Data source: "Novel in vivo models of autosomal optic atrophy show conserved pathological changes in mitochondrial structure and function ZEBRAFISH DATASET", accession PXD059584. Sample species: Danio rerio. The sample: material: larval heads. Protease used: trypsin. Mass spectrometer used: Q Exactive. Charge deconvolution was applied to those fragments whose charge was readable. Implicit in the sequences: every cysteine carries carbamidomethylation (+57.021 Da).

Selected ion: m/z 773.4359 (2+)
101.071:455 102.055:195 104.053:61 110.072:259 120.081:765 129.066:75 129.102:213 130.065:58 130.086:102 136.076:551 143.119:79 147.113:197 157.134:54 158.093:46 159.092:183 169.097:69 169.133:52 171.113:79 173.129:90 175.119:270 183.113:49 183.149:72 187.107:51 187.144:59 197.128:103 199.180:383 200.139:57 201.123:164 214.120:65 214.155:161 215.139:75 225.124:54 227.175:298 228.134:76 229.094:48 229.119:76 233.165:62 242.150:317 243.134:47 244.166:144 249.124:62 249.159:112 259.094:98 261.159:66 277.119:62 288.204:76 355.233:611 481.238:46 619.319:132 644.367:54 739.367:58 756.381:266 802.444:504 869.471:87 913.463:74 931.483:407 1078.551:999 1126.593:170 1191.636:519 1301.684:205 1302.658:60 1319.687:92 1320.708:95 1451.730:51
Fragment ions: imm(Q) at 101.071; imm(E) at 102.055; imm(F) at 120.081; y1-NH3 at 158.093; y1 at 175.119; a2 at 199.180; int(LQ-CO) at 214.155; int(EI-CO) at 215.139; int(EI-H2O) at 225.124; b2 at 227.175; int(IF-CO) at 233.165; int(LQ) at 242.150; int(EI) at 243.134; int(FE-CO) at 249.124; int(IF) at 261.159; int(FE) at 277.119; y2 at 288.204; b3 at 355.233; y5 at 644.367; y7 at 802.444; y8-H2O at 913.463; y8 at 931.483; y9 at 1078.551; y10 at 1191.636; y11-H2O at 1301.684; y11-NH3 at 1302.658; y11 at 1319.687
Candidate: ILQIFEGTNEILR
Match confidence: 0.99
Also possible: none
Modified residues: none
Molecular formula: C70H116N18O21
Theoretical neutral mass: 1544.8562 Da
Bonds covered: 8 of 12
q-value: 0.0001
Residues the ladder does not order: G7-T8, N9-I11